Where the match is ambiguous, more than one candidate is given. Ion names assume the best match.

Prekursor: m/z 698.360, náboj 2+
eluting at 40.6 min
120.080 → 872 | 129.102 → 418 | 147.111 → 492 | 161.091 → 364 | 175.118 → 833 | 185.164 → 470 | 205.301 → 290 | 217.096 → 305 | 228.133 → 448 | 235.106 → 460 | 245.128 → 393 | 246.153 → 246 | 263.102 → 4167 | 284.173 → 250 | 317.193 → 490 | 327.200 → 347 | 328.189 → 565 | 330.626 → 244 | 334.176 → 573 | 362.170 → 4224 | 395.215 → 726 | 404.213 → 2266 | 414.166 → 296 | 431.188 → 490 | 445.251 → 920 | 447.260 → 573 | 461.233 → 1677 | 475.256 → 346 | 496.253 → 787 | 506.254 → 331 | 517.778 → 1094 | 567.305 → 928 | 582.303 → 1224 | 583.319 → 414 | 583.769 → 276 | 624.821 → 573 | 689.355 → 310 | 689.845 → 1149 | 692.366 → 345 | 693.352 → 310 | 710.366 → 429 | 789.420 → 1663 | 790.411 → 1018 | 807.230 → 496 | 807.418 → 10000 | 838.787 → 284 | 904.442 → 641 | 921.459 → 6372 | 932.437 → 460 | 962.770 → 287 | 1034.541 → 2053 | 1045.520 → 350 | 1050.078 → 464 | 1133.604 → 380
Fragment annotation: y(1) +R at 175.12 | y(2) +A at 246.15 | y(3) +A at 317.19 | y(4) +Q at 445.25 | y(5) +H at 582.30 | y(6) +Q at 710.37 | y(7) +P at 807.42 | y(7)++ at 404.21 | y(8) +N at 921.46 | y(8)++ at 461.23 | y(9) +I at 1034.54 | y(9)++ at 517.78 | y(10) +V at 1133.60 | y(10)++ at 567.31 | y(11)++ +D at 624.82 | b(2) +FD at 263.10 | b(3) +V at 362.17 | b(4) +I at 475.26 | y(6)-NH3 at 693.35 | y(8)-NH3 at 904.44 | a(2) at 235.11 | a(3) at 334.18 | a(4) at 447.26 | precursor-H2O++ at 689.36 | precursor-NH3++ at 689.85 | int(IN) at 228.13 | int(VIN) at 327.20 | F immonium at 120.08
What it could be:
  FDVINPQHQAAR (prob. 0.99)
Explained intensity: 78%
Cleavages seen: 11 of 11
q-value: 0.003
Source protein: Structural maintenance of chromosomes protein 1 (him-1, O01789)
Position in protein: 608-619
Observed mass: 1394.705 Da

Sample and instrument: Taxon: Caenorhabditis elegans. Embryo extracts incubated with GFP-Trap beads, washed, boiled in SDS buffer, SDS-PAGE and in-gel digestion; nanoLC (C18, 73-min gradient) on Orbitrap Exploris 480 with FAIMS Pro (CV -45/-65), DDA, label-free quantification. Proteolysis: trypsin. Data were collected with HCD fragmentation on Orbitrap Exploris 480.